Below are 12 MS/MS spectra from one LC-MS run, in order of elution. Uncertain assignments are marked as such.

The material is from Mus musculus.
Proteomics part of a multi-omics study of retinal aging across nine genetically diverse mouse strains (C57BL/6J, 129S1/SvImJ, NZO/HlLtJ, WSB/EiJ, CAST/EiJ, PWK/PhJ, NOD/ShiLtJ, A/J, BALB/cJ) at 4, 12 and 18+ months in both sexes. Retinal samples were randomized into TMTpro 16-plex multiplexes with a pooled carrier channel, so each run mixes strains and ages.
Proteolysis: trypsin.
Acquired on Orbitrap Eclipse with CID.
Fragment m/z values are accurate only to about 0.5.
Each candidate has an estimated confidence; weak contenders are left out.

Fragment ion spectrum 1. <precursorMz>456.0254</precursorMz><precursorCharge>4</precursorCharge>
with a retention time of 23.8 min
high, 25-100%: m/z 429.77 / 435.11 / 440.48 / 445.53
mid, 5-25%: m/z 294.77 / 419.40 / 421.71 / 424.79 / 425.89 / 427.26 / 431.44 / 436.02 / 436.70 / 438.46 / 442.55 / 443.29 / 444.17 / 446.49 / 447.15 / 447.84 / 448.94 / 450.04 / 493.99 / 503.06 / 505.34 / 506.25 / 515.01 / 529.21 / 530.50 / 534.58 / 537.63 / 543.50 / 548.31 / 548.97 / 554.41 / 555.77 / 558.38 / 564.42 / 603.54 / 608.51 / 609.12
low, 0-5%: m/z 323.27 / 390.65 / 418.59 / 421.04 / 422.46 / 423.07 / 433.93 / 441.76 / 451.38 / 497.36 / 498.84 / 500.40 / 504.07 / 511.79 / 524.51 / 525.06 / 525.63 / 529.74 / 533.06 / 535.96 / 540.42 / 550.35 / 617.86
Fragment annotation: no ion series assigned
Suggested sequence: no reliable match

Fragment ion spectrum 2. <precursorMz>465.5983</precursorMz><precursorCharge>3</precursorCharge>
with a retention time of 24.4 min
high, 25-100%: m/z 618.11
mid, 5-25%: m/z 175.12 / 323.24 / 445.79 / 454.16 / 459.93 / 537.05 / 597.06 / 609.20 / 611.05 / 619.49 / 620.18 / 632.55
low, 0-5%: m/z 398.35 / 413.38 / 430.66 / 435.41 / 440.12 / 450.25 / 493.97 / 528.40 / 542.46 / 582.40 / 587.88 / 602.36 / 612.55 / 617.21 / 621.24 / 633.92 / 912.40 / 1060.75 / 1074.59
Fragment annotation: no ion series assigned
Suggested sequence: none found

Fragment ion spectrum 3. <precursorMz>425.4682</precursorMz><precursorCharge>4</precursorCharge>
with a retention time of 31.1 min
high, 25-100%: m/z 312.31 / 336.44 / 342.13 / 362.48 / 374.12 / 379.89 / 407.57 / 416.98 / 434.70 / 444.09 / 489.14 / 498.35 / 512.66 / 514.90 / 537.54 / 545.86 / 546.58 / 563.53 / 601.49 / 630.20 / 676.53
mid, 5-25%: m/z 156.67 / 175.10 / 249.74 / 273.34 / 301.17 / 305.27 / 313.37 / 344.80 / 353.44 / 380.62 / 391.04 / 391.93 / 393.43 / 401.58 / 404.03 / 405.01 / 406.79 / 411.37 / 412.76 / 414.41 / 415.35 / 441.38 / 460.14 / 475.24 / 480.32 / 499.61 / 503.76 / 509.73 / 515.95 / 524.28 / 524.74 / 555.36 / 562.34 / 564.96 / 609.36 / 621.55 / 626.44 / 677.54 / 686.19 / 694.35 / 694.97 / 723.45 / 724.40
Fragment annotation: no ion series assigned
Suggested sequence: no reliable match

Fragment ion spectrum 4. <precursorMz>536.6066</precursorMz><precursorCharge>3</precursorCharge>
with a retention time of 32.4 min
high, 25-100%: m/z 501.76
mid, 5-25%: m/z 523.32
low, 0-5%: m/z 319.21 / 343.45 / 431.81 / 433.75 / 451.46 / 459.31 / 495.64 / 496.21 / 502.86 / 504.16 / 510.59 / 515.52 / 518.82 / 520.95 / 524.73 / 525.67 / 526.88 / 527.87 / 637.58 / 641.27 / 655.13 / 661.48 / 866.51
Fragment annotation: no ion series assigned
Suggested sequence: no reliable match

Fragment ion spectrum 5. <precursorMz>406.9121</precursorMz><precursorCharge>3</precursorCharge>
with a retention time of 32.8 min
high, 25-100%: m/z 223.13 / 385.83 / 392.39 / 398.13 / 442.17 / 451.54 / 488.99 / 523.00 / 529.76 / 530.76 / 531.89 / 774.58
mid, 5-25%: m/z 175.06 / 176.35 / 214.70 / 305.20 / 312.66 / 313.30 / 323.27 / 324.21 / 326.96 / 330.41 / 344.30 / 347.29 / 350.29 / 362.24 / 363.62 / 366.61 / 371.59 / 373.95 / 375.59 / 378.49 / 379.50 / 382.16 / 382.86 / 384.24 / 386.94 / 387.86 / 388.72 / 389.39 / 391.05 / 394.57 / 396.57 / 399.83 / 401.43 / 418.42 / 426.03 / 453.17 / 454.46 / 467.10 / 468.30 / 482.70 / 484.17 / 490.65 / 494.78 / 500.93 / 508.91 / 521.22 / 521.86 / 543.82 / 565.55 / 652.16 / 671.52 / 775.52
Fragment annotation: no ion series assigned
Suggested sequence: no reliable match

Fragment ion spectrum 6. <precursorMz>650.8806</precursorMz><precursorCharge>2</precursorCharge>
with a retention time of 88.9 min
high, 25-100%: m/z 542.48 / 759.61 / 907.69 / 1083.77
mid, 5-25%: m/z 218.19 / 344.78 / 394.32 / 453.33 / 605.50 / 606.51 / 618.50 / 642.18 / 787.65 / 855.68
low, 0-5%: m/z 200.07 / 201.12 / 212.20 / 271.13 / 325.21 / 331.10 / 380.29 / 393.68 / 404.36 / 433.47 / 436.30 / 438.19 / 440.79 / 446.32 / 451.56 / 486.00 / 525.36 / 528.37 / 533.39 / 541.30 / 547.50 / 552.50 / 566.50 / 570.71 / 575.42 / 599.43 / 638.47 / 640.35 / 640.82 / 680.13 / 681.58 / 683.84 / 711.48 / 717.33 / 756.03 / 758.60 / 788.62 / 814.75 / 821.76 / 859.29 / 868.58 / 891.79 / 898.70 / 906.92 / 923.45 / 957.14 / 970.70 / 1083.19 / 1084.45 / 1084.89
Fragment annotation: no ion series assigned
Suggested sequence: no reliable match

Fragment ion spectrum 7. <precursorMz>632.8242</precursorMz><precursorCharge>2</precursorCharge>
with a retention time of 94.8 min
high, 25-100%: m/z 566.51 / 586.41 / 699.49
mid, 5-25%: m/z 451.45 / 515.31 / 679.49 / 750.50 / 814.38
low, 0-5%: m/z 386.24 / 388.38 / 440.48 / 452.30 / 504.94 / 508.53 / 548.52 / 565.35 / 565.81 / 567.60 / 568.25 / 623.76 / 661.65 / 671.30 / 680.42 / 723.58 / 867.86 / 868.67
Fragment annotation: no ion series assigned
Suggested sequence: unknown

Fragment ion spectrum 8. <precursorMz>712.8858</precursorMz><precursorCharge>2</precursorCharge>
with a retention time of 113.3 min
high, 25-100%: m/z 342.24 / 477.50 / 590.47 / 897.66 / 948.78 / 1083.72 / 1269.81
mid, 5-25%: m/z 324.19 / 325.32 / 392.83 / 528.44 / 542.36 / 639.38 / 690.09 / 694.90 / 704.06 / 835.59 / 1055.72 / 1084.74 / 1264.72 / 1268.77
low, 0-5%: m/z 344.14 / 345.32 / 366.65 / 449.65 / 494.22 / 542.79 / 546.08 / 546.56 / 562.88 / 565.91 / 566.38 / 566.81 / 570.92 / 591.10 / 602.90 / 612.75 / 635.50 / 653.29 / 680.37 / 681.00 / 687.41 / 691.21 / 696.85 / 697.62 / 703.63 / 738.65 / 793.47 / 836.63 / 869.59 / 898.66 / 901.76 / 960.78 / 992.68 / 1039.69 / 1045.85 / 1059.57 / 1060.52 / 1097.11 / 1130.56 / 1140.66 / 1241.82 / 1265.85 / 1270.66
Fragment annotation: no ion series assigned
Suggested sequence: unidentified

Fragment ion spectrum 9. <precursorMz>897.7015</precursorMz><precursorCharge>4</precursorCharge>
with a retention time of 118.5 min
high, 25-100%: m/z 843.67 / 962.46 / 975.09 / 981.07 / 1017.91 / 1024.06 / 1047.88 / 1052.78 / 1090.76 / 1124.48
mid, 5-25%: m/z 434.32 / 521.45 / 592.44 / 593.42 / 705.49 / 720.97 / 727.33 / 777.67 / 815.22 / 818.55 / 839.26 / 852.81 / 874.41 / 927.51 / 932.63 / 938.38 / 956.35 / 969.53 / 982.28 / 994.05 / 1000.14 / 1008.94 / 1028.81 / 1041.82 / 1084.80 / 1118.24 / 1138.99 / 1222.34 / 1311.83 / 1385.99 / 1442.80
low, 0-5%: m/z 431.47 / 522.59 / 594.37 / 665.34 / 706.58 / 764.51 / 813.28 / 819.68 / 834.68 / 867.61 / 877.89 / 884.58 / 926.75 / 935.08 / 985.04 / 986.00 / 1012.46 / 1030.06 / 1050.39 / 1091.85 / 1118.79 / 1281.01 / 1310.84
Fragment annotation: no ion series assigned
Suggested sequence: unidentified

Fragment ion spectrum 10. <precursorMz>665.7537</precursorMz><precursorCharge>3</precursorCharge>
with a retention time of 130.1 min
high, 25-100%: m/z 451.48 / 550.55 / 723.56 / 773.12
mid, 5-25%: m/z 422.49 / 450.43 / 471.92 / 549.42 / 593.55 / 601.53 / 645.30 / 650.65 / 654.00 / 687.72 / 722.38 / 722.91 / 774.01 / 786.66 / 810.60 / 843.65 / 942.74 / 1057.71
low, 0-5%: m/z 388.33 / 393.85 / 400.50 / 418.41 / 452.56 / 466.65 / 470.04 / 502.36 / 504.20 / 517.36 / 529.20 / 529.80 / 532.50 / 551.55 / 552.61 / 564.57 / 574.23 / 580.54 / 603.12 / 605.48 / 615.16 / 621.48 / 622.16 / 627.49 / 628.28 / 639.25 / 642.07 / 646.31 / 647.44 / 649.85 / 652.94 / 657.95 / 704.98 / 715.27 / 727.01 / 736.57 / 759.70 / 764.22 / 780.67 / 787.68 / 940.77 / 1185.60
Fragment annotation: no ion series assigned
Suggested sequence: unknown

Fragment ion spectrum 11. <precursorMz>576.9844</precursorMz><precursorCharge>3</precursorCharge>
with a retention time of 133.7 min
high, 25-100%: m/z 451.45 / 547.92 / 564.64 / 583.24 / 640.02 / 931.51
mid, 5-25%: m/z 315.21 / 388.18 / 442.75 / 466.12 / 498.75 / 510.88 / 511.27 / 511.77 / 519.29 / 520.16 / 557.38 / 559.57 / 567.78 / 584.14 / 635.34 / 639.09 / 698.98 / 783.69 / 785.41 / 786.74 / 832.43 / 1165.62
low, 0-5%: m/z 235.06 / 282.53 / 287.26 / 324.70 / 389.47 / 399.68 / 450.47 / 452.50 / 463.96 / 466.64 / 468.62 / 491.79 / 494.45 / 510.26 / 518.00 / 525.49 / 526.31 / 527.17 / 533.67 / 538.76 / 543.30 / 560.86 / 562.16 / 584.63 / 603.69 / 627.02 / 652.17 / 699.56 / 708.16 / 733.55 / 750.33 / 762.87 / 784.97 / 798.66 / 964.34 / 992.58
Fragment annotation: no ion series assigned
Suggested sequence: none found

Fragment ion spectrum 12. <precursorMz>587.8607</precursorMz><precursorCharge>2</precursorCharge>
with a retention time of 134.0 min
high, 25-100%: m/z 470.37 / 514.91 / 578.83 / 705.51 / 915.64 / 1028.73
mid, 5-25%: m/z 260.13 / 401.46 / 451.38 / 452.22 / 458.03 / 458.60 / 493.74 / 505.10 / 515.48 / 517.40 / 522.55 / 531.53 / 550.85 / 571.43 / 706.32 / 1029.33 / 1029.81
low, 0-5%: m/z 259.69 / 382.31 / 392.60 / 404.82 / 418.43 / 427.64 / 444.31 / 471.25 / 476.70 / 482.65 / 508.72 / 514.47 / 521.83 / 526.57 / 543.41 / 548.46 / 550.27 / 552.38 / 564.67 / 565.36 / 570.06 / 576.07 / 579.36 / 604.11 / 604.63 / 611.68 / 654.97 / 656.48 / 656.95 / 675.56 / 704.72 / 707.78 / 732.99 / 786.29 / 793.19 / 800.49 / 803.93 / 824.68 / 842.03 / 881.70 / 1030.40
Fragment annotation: no ion series assigned
Suggested sequence: unknown